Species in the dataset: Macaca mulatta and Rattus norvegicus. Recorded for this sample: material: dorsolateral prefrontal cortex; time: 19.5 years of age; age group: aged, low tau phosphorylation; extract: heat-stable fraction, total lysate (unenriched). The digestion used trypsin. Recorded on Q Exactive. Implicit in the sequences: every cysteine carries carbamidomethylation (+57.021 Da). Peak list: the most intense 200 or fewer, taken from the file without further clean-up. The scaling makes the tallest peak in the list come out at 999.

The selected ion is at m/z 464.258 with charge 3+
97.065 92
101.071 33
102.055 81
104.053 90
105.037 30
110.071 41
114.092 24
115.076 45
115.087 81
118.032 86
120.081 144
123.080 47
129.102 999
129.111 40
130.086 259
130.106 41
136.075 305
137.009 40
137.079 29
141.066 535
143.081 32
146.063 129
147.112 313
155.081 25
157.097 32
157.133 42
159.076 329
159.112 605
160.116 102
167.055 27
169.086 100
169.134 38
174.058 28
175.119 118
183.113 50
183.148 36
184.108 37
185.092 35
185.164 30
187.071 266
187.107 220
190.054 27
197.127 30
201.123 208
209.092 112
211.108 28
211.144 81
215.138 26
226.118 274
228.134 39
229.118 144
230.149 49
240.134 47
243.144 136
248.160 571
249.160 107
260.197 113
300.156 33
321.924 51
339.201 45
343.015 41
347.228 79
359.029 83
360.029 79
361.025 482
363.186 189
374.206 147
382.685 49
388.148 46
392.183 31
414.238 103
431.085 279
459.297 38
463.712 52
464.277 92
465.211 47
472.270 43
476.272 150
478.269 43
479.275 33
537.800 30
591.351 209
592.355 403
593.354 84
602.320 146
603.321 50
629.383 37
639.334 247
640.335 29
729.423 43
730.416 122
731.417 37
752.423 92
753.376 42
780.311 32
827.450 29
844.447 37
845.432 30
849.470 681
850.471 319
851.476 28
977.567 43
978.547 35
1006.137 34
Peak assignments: y1 +K = 147.112, y2 +T = 248.160, y3 +D = 363.186, y4 +I = 476.272, y7 +PLY = 849.470, y8 +K = 977.567, b2 +AD = 187.071, b3 +L = 300.156, b7 = 752.423, y1-H2O = 129.102, y1-NH3 = 130.086, y2-H2O = 230.149, y9-NH3++ = 537.800, a2 = 159.076, internal-PLY = 374.206, internal-YID = 392.183, internal-PLYID = 602.320, imm. Y = 136.075, y1-H2O iso1 = 130.106, imm. Y iso1 = 137.079, internal-PLYID iso1 = 603.321, y7 iso1 = 850.471, y7 iso2 = 851.476
Assignment: ADLNKPLYIDTK, 99%
Modifications: none
Chemical formula: C63H103N15O20
Calculated mass: 1389.7504 Da
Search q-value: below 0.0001